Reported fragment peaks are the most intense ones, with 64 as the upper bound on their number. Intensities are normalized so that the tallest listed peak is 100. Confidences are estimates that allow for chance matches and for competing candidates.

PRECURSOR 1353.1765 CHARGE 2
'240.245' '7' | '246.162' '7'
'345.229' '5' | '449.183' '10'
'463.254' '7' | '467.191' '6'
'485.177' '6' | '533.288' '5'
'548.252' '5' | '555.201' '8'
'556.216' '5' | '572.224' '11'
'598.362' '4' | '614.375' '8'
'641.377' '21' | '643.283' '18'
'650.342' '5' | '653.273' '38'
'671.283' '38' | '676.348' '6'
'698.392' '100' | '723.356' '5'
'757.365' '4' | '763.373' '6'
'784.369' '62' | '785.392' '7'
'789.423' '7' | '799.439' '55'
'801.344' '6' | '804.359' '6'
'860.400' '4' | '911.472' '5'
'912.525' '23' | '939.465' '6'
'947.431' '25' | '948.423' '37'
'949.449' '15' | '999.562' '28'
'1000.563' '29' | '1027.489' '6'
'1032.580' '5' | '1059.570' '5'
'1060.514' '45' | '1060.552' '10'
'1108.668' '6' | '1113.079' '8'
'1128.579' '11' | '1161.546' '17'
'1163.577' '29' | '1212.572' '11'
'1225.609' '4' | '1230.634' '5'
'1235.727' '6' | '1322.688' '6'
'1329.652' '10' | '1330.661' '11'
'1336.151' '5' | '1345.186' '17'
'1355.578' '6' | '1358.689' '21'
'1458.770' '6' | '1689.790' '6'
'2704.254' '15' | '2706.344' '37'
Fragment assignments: 698.392 is y7, 784.369 is b8, 799.439 is y8, 1060.514 is b10, 671.283 is b7, 653.273 is b7-H2O, 1000.563 is y10 isotope, 999.562 is y10, 947.431 is b9, 912.525 is y9, 1358.689 is y13, 641.377 is y6, 643.283 is a7, 1161.546 is b11, 1128.579 is y11, 572.224 is b6, 1330.661 is b13-NH3, 1329.652 is b13-H2O, 463.254 is internal SVLY, 1689.790 is b16-NH3, 485.177 is b5, 345.229 is y3
Sequence: [Gln->pyro-Glu]-QGAAC[Propionamide]SVLYLTSVETESLTGPQAVAR [99%]
Mods: cyclisation to pyroglutamate on the N-terminus and propionamide on C5
Elemental formula: C116H189N31O41S
Theoretical neutral mass: 2704.3378 Da
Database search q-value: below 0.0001
From protein: Tensin-2 (TNS2, Q63HR2)
Protein positions: 1272-1297
Observed mass: 2704.338 Da
Order taken from the database: Q1-C5, S12-V13, E14-T15, P21-A23, V24-R26

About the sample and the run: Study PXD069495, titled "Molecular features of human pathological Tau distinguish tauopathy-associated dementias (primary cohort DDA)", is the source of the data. The sample material stems from Homo sapiens. Sample details: material: cerebral cortex; clinical group: Alzheimer disease; extract: sarkosyl-insoluble fraction. Proteolytic enzyme: trypsin. Source instrument: timsTOF Pro.